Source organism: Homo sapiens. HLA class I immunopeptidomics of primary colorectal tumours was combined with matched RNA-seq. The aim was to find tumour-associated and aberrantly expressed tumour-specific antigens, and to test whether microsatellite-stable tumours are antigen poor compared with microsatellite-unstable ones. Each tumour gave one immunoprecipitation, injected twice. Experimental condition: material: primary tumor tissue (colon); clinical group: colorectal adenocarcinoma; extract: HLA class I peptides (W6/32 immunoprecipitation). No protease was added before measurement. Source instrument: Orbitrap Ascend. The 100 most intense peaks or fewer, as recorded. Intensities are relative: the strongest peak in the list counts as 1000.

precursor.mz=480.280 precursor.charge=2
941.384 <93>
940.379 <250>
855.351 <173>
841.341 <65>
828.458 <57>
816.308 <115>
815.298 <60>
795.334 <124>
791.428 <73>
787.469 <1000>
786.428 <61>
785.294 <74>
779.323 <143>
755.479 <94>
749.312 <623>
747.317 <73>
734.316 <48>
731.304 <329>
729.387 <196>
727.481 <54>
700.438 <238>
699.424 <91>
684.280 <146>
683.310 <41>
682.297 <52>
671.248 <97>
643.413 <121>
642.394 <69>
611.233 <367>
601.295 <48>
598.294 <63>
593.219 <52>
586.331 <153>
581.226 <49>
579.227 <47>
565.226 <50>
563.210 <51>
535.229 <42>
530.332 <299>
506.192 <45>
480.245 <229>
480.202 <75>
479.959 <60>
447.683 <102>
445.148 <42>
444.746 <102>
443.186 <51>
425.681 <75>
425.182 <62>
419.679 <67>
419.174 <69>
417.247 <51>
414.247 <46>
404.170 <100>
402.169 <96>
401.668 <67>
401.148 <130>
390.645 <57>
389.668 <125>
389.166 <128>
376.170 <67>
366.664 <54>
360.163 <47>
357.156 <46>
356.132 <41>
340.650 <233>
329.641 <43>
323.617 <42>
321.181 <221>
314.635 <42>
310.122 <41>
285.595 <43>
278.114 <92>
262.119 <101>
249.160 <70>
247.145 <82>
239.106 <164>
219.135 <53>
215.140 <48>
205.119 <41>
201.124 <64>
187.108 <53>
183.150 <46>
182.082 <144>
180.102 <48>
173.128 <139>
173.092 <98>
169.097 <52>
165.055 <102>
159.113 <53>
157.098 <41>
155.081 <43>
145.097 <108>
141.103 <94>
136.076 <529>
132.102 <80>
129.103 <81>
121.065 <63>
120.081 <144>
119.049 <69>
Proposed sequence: ATSGLIREL (very high, 99%)
Elemental formula: C41H74N12O14 | Explained intensity: 19% | Backbone bonds with an ion: 6 of 8 | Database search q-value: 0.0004 | Protein match: BRD4-interacting chromatin-remodeling complex-associated protein (BICRA, Q9NZM4) | Protein positions: 1424-1432 | Organism: Homo sapiens | Measured neutral mass: 958.545 Da | Order not fixed by the main ion series: A1-T2, R7-E8
Annotated peaks: 787.469 -> y7 | 530.332 -> y4 | 700.438 -> y6 | 643.413 -> y5 | 145.097 -> a2 | 173.092 -> b2 | 132.102 -> y1 | 828.458 -> b8 | 417.247 -> y3 | 155.081 -> b2-H2O